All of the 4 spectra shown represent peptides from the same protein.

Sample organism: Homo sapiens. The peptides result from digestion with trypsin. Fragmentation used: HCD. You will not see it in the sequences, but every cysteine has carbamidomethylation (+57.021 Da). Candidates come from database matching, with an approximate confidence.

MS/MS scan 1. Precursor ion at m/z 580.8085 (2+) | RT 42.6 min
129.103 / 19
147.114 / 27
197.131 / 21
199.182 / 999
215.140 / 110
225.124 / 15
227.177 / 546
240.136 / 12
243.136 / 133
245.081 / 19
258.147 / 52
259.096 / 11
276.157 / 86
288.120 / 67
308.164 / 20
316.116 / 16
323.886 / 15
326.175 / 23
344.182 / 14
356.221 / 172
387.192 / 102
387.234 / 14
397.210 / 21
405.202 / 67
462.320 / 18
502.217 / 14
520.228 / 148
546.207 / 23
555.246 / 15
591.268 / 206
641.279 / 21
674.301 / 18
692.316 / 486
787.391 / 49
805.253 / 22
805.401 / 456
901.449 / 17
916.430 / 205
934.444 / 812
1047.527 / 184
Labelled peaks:
147.114 y1 +K
276.157 y2 +E
405.202 y3 +E
520.228 y4 +D
591.268 y5 +A
692.316 y6 +T
805.401 y7 +L
934.444 y8 +E
1047.527 y9 +L
227.177 b2 +LL
356.221 b3 +E
129.103 y1-H2O
258.147 y2-H2O
387.192 y3-H2O
502.217 y4-H2O
674.301 y6-H2O
787.391 y7-H2O
916.430 y8-H2O
199.182 a2
197.131 int LT-H2O
215.140 int LT
225.124 int LE-H2O
243.136 int LE
245.081 int DE
259.096 int EE
288.120 int TAD
316.116 int ADE
326.175 int ELT-H2O
344.182 int ELT
Candidate sequences:
  LLELTADEEK 0.99

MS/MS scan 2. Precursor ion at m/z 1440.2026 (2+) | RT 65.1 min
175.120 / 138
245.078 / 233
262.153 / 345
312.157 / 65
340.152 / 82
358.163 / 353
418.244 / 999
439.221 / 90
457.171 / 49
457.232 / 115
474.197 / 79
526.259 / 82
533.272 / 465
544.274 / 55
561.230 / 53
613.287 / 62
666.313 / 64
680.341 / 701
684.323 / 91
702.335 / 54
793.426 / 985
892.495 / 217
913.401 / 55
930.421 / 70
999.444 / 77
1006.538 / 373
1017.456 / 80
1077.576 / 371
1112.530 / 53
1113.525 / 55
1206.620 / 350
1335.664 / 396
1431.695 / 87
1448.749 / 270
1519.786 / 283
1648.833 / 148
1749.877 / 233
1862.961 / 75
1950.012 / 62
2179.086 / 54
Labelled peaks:
175.120 y1 +R
262.153 y2 +S
418.244 y4 +GV
533.272 y5 +D
680.341 y6 +F
793.426 y7 +L
892.495 y8 +V
1006.538 y9 +N
1077.576 y10 +A
1206.620 y11 +E
1335.664 y12 +E
1448.749 y13 +L
1519.786 y14 +A
1648.833 y15 +E
1749.877 y16 +T
1862.961 y17 +L
245.078 b2 +ED
358.163 b3 +I
457.232 b4 +V
702.335 b7 +SSA
930.421 b9 +NN
1017.456 b10 +S
340.152 b3-H2O
439.221 b4-H2O
526.259 b5-H2O
613.287 b6-H2O
684.323 b7-H2O
913.401 b9-NH3
999.444 b10-H2O
1112.530 b11-H2O
1431.695 precursor-NH3^2
1113.525 b11-H2O M+1
Candidate sequences:
  EDIVSSANNSLTEALEEANVLFDGVSR 0.99

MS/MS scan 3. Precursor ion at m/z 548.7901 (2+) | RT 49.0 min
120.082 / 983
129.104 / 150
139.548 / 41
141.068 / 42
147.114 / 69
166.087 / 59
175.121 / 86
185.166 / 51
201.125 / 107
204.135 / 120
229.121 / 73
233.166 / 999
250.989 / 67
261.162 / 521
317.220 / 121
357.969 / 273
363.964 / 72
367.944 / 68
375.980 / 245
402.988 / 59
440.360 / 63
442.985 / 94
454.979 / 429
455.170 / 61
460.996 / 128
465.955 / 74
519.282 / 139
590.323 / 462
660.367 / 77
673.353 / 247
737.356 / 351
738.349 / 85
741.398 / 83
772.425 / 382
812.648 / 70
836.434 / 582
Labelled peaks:
147.114 y1 +K
204.135 y2 +G
317.220 y3 +L
519.282 y5 +SD
590.323 y6 +A
737.356 y7 +M(ox)
836.434 y8 +V
261.162 b2 +FL
129.104 y1-H2O
673.353 y7-CH4SO
772.425 y8-CH4SO
233.166 a2
201.125 int DL-CO
229.121 int DL
120.082 imm(F)
Candidate sequences:
  FLVM(ox)ASDLGK 0.99

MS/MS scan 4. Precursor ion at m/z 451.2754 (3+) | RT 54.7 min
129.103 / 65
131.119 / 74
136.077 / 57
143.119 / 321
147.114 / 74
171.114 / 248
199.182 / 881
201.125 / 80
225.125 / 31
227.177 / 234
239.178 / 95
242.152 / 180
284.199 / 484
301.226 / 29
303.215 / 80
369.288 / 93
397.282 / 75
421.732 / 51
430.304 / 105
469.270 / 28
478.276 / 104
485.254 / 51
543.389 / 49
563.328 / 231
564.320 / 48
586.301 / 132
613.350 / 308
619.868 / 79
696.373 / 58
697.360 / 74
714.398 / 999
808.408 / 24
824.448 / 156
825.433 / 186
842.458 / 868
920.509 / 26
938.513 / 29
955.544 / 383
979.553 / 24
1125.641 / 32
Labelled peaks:
147.114 y1 +K
303.215 y2 +R
613.350 y4 +YF
714.398 y5 +T
842.458 y6 +Q
421.732 y6^2
955.544 y7 +L
478.276 y7^2
1125.641 y9 +GL
563.328 y9^2
619.868 y10^2 +L
227.177 b2 +IL
284.199 b3 +G
397.282 b4 +L
129.103 y1-H2O
824.448 y6-H2O
825.433 y6-NH3
938.513 y7-NH3
469.270 y7-H2O^2
199.182 a2
369.288 a4
143.119 int LG-CO
171.114 int LG
242.152 int LQ
136.077 imm(Y)
Candidate sequences:
  ILGLLQTYFRK 0.99

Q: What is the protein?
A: EP300-interacting inhibitor of differentiation 3 (EID3, Q8N140).

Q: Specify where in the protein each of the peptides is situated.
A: LLELTADEEK (27-36), EDIVSSANNSLTEALEEANVLFDGVSR (56-82), FLVMASDLGK (92-101), ILGLLQTYFRK (224-234).

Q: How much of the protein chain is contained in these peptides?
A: 58 of 333 residues covered (17%).